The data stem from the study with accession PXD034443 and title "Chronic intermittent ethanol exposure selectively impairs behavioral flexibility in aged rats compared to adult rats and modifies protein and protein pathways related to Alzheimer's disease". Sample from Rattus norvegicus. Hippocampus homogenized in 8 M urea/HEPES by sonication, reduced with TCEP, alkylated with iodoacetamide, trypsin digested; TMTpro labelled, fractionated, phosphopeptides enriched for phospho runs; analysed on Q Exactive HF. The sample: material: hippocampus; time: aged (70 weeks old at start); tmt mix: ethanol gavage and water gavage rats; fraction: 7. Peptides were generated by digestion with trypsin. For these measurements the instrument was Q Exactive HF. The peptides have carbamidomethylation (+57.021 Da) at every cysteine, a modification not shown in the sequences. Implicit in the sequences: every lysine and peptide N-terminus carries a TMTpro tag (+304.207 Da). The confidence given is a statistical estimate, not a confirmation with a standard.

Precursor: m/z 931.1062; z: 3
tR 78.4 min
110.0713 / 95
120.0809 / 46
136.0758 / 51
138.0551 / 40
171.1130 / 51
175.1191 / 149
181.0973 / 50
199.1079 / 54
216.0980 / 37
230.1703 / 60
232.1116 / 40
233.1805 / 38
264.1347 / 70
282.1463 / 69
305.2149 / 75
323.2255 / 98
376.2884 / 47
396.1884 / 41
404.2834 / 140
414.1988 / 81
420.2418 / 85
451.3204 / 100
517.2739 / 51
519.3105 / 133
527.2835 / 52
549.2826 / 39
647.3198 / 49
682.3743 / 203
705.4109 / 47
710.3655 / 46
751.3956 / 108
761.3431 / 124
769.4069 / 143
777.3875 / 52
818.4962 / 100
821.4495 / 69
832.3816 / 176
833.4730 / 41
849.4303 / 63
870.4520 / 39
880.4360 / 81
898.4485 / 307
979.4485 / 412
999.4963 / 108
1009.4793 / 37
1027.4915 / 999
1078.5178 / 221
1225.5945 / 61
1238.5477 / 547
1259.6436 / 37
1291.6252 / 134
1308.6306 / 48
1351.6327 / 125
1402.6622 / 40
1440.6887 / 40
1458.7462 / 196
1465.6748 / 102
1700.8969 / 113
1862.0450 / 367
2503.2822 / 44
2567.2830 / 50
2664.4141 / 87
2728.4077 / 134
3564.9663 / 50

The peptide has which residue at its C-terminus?
Arginine (R)

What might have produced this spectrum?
{"DVYSEEPTTNICVFADEQVDR": "near certain"}

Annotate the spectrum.
* 175.1191 = y1
* 517.2739 = y4
* 761.3431 = y6
* 832.3816 = y7
* 979.4485 = y8
* 1078.5178 = y9
* 1238.5477 = y10
* 1351.6327 = y11
* 1465.6748 = y12
* 420.2418 = b1
* 519.3105 = b2
* 682.3743 = b3
* 769.4069 = b4
* 898.4485 = b5
* 1027.4915 = b6
* 1225.5945 = b8
* 1440.6887 = b10
* 751.3956 = b4-H2O
* 880.4360 = b5-H2O
* 1009.4793 = b6-H2O
* 1308.6306 = b9-H2O
* 870.4520 = a5
* 999.4963 = a6
* 171.1130 = int. PT-CO
* 181.0973 = int. PT-H2O
* 199.1079 = int. PT
* 216.0980 = int. TN
* 414.1988 = int. PTTN
* 527.2835 = int. PTTNI
* 120.0809 = imm. F
* 136.0758 = imm. Y
* 305.2149 = whole tag

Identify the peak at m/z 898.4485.
Assignment for m/z 898.4485: b5, i.e. the first 5 residues (DVYSE), charge 1+.

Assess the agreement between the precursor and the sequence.
The computed m/z is 931.1066; the error is therefore -0.4 ppm.

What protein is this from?
trans-L-3-hydroxyproline dehydratase (L3hypdh, A6HC29), residues 250 to 270.

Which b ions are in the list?
b1, b2, b3, b4, b5, b6, b8 and b10.